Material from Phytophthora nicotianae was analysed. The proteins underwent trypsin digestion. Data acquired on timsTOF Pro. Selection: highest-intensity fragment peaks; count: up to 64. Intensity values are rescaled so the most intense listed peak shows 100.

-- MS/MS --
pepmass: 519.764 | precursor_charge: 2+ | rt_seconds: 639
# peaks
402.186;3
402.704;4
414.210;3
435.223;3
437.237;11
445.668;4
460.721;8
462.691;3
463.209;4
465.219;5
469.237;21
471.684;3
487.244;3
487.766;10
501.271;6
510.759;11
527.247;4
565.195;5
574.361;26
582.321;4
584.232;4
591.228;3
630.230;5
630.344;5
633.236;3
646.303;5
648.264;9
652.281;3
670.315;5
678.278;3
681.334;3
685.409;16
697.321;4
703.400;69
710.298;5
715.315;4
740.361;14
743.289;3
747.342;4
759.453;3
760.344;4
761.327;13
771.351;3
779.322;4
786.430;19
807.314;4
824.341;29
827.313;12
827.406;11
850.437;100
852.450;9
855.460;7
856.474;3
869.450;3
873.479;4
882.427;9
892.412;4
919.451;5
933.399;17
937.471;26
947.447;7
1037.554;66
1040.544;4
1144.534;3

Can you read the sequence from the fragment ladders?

The precursor has m/z 519.764 and charge 2+, which gives a neutral mass of 1037.513 Da.

Reading from the C-terminal end, the y series starts at water plus a proton (19.018):
y? 574.361: +555.343 = an unresolved gap
y? 703.400: +129.039 = E
y? 850.437: +147.037 = M(+15.99)
y? 937.471: +87.034 = S
What is left from the last y ion to MH+: 101.05 = T

b ions: N-terminus first, starting mass one proton (1.007):
b? 779.322: +778.315 = an unresolved gap
b? 892.412: +113.090 = L/I
Subtract the last b ion from the whole peptide (MH+, less water): 128.10 = K

From b 779.322, y 574.361 and the neutral mass: 314.15 = a gap that fits K + W, or Q + W (order open)

The steps fix TSM[Oxidation]E(314.15 Da)LK, where a mass stands for residues that they leave open. Read L as L or I.

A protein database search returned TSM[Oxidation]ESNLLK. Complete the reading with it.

SNL accounts for the 314.15 gap (calc. 314.159).
Peptide mass: 1037.506 Da (calculated).

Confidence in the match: 98%
Fragment annotation:
mz,ion
437.237,y8-CH4SO++
460.721,y8-NH3++
469.237,y8++
487.766,prec-CH4SO++
510.759,prec-H2O++
574.361,y5
703.400,y6
779.322,b7
850.437,y7
892.412,b8
919.451,y8-H2O
937.471,y8